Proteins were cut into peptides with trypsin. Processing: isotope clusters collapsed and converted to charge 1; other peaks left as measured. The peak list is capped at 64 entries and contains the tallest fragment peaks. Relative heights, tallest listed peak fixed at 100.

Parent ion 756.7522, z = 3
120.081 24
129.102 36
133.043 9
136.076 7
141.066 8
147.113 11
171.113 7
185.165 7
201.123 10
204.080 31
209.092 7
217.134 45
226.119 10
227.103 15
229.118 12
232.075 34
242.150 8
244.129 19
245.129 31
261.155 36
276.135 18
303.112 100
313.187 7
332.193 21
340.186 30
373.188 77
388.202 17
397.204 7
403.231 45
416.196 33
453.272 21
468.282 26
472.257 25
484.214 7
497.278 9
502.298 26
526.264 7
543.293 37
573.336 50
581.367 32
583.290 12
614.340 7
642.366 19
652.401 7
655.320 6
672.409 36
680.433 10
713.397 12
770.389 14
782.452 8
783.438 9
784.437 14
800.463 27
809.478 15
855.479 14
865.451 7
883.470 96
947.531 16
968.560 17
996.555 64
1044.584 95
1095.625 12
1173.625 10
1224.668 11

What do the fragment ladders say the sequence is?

Since the precursor at m/z 756.7522 has charge 3+, its neutral mass is 2267.235 Da.

The y series goes from the C-terminus, and its starting value is water plus a proton (19.018):
y1 147.113: +128.095 = K
y2 261.155: +114.042 = N
y3 332.193: +71.038 = A
y4 403.231: +71.038 = A
y5 502.298: +99.067 = V
y6 573.336: +71.038 = A
y7 672.409: +99.073 = V
y8 800.463: +128.054 = Q
y9 947.531: +147.068 = F
y10 1044.584: +97.053 = P
y11 1173.625: +129.041 = E
Taking the last y ion from MH+ leaves 1094.62 = an unresolved gap

With a proton (1.007) as the starting point, the b ladder from the N-terminus reads:
b2 232.075: +231.068 = maybe A + C(+57.02); order not shown
b3 303.112: +71.037 = A
b4 416.196: +113.084 = L/I
b? 770.389: +354.193 = an unresolved gap
b? 883.470: +113.081 = L/I
b? 996.555: +113.085 = L/I
b? 1095.625: +99.070 = V
b? 1224.668: +129.043 = E

Partial sequence: [231.068 Da]AL[354.193 Da]LLVEPFQVAVAANK. L stands for leucine or isoleucine, which have the same mass.

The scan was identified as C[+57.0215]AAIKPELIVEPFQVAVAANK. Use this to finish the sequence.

- C[+57.0215]A: calculated 231.068, observed 231.068
- KPE: calculated 354.190, observed 354.193
Whole peptide: calculated 2267.235 Da, measured 2267.235.

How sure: 0.99
Interpreted peaks: 120.081 F immonium, 129.102 y1-H2O, 133.043 a1, 147.113 y1, 171.113 internal VA, 201.123 internal VE-CO, 204.080 a2, 209.092 internal PE-H2O, 217.134 internal PF-CO, 227.103 internal PE, 229.118 internal VE, 232.075 b2, 242.150 internal AVA, 244.129 y2-NH3, 245.129 internal PF, 261.155 y2, 276.135 internal FQ, 303.112 b3, 313.187 internal AVAA, 332.193 y3, 340.186 internal PEL, 373.188 internal PFQ, 388.202 a4, 403.231 y4, 416.196 b4, 453.272 internal PELI, 468.282 internal IKPE, 472.257 internal PFQV, 502.298 y5, 543.293 internal PFQVA, 573.336 y6, 642.366 internal PFQVAV, 672.409 y7, 770.389 b7, 783.438 y8-NH3, 800.463 y8, 855.479 a8, 883.470 b8, 947.531 y9, 968.560 a9, 996.555 b9, 1044.584 y10, 1095.625 b10, 1173.625 y11, 1224.668 b11